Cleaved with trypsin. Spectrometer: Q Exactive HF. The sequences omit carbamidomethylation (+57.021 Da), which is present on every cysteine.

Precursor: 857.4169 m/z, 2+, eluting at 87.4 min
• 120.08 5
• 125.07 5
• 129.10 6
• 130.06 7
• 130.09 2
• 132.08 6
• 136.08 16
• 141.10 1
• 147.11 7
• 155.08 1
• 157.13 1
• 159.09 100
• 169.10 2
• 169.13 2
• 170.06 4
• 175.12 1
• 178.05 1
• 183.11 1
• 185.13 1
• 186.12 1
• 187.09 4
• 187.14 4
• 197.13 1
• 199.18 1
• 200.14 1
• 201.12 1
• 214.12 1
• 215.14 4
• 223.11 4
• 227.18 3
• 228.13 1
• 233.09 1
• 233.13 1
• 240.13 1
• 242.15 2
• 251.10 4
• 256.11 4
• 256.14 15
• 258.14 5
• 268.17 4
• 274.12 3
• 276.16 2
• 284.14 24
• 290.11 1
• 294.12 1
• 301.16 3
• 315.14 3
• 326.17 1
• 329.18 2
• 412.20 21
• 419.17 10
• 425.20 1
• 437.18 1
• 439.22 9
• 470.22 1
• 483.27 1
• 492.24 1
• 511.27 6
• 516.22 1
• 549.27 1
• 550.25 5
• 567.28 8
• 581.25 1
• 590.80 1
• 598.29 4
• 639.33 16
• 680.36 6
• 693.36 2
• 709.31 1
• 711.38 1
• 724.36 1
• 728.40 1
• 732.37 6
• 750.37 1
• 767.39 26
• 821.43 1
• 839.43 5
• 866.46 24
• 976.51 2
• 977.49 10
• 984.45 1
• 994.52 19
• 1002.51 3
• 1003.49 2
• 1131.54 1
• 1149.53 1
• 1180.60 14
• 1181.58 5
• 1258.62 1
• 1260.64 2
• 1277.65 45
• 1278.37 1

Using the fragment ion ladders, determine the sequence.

Precursor neutral mass is 1712.819 Da (m/z 857.4169, charge state 2+).

y ladder, read from the C-terminal end, beginning with water plus a proton (19.018):
y1 147.11: +128.09 = K
y2 276.16: +129.05 = E
y3 439.22: +163.06 = Y
y4 567.28: +128.06 = Q
y5 680.36: +113.08 = L/I
y6 767.39: +87.03 = S
y7 866.46: +99.07 = V
y8 994.52: +128.06 = Q
y9 1180.60: +186.08 = W
y10 1277.65: +97.05 = P
From the final y ion to the whole peptide (MH+): 436.18 = a gap that this step does not resolve

The b ladder begins at 1.007 (a proton) and is read from the N-terminus:
b2 251.10: +250.09 = possibly S + Y (order not shown)
b3 437.18: +186.08 = W

The steps fix [250.09 Da]WPWQVSLQYEK, where a mass stands for residues that they leave open. L is written for L/I.

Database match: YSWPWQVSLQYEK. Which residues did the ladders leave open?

250.09 = YS (calculated 250.095)
Its calculated mass is 1712.820 Da, and the precursor gives 1712.819.

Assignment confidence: 0.99
Annotation: [(129.10, "y(1)-18"), (130.09, "y(1)-17"), (136.08, "imm Y"), (147.11, "y(1)"), (159.09, "imm W"), (183.11, "internal SL-18"), (200.14, "internal QV-28"), (201.12, "internal SL"), (223.11, "a(2)"), (228.13, "internal QV"), (233.09, "b(2)-18"), (242.15, "internal LQ"), (251.10, "b(2)"), (256.11, "internal SW-18"), (256.14, "internal WP-28"), (258.14, "y(2)-18"), (274.12, "internal SW"), (276.16, "y(2)"), (284.14, "internal WP"), (315.14, "internal WQ"), (329.18, "internal SLQ"), (412.20, "internal PWQ"), (419.17, "b(3)-18"), (437.18, "b(3)"), (439.22, "y(3)"), (470.22, "internal WPW"), (492.24, "internal SLQY"), (511.27, "internal PWQV"), (516.22, "b(4)-18"), (549.27, "y(4)-18"), (550.25, "y(4)-17"), (567.28, "y(4)"), (590.80, "y(9)^2+"), (639.33, "y(10)^2+"), (680.36, "y(5)"), (711.38, "internal PWQVSL"), (732.37, "y(11)^2+"), (750.37, "y(6)-17"), (767.39, "y(6)"), (866.46, "y(7)"), (976.51, "y(8)-18"), (977.49, "y(8)-17"), (994.52, "y(8)"), (1180.60, "y(9)"), (1277.65, "y(10)")]